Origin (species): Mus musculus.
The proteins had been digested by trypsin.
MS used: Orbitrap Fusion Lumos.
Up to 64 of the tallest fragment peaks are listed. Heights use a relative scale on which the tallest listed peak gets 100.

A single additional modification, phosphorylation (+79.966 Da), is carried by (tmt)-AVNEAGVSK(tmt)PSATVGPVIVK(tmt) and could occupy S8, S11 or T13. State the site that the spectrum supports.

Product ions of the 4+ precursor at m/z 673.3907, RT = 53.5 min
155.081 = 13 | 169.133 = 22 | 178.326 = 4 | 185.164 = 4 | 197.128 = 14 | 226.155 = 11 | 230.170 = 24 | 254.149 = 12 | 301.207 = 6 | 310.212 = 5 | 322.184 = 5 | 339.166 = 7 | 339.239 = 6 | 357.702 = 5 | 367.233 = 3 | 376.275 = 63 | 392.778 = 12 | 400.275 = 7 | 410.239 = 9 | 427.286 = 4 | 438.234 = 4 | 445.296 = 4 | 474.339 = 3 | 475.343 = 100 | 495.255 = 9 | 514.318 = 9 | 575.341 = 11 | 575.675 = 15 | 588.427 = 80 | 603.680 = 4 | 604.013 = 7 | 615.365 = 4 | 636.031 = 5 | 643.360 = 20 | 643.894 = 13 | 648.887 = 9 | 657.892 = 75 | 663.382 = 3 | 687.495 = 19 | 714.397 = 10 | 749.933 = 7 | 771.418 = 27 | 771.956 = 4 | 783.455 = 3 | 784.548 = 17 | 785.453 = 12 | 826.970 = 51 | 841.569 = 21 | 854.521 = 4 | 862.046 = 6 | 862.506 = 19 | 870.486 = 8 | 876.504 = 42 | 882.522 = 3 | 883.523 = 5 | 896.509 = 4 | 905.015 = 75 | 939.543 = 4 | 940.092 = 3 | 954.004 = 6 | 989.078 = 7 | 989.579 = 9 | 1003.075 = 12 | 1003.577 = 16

Checked against b11++ at 749.933 and b12++ at 785.453: T13 fits, no fit for S11. The site that agrees with b9++ at 657.892, b11++ at 749.933 and b12++ at 785.453 is T13 and not S8. The modification sits at T13, so the peptide is (tmt)-AVNEAGVSK(tmt)PSAT(ph)VGPVIVK(tmt).

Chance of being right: 0.95
Explained peaks: 155.081 -> int. GP | 169.133 -> int. PV-CO | 197.128 -> int. PV | 230.170 -> intact tag | 254.149 -> int. VGP | 301.207 -> b1 | 310.212 -> int. PVI | 367.233 -> int. GPVI | 376.275 -> y1 | 392.778 -> y5++ | 400.275 -> b2 | 427.286 -> int. SK(tmt)-H2O | 445.296 -> int. SK(tmt) | 475.343 -> y2 | 514.318 -> b3 | 588.427 -> y3 | 615.365 -> a4 | 643.360 -> b4 | 657.892 -> b9++ | 687.495 -> y4 | 714.397 -> b5 | 749.933 -> b11++ | 771.418 -> b6 | 784.548 -> y5 | 785.453 -> b12++ | 826.970 -> b13-H3PO4++ | 841.569 -> y6 | 862.046 -> y13-H3PO4++ | 870.486 -> b7 | 876.504 -> b14-H3PO4++ | 905.015 -> b15-H3PO4++ | 940.092 -> y15-H3PO4++ | 954.004 -> b15++ | 989.078 -> y15++ | 989.579 -> y15++ 13C | 1003.075 -> b17-H3PO4++ | 1003.577 -> b17-H3PO4++ 13C